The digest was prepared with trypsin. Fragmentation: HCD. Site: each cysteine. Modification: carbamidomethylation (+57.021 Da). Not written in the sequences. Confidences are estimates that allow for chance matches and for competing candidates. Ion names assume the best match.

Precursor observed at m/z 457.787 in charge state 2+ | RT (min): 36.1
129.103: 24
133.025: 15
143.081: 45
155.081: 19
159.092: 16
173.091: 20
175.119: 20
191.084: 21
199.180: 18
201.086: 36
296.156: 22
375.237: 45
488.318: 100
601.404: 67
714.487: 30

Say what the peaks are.
a2 173.091; y1 175.119; b2 201.086; b3-H2O 296.156; y3 375.237; y4 488.318; y5 601.404; y6 714.487

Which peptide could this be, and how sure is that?
EALILSLR, probability 99%

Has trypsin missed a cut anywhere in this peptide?
No, none.

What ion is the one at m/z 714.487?
That's y6 at m/z 714.487, in other words the last 6 residues (LILSLR), charge 1+.

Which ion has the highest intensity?
m/z 488.318 represents y4, namely the last 4 residues (LSLR), charge 1+.